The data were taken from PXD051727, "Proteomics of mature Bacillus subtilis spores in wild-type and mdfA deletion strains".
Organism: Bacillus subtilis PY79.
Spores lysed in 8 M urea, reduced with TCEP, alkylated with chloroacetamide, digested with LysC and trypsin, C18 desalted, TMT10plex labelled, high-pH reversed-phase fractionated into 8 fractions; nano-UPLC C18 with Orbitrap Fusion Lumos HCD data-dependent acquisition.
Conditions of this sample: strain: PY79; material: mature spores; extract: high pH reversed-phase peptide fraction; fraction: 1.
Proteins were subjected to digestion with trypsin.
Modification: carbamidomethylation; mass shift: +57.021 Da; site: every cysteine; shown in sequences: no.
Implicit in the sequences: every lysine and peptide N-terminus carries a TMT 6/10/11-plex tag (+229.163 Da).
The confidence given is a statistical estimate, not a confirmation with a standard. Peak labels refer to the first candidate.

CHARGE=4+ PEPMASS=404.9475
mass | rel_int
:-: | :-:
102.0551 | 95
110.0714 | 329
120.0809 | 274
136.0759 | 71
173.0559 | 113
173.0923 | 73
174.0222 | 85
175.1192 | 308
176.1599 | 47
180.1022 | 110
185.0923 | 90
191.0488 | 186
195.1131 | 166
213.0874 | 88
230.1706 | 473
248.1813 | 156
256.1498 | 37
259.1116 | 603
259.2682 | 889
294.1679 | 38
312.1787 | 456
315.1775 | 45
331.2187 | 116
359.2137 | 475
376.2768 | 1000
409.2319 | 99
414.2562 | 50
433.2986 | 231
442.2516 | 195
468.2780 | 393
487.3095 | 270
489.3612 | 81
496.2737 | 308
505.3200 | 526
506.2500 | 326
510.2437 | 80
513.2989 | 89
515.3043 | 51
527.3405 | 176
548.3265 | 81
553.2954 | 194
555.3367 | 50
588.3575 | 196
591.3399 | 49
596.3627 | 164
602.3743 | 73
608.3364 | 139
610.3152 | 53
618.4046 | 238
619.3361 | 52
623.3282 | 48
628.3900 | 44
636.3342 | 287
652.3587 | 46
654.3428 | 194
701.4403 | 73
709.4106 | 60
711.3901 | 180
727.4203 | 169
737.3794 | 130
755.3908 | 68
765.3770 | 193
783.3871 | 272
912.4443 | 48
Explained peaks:
imm. E: 102.0551
imm. H: 110.0714
imm. F: 120.0809
y1: 175.1192
whole tag: 230.1706
y2-H2O: 294.1679
y2: 312.1787
a1: 331.2187
b1: 359.2137
a2: 468.2780
b2: 496.2737
y4-CH4SO: 510.2437
b3: 553.2954
y5-CH4SO: 623.3282
b4-H2O: 636.3342
b4: 654.3428
a5: 755.3908
b5-H2O: 765.3770
b5: 783.3871
b6-H2O: 912.4443
Top hit: EHGTEFLM(ox)DHR
Probability: 0.99
Mods: oxidation on M8
Error: -0.4 ppm
Matched intensity: 38%
Protein match: Asparagine--tRNA ligase (asnS, P39772)
Organism: Bacillus subtilis
Neutral mass: 1615.761 Da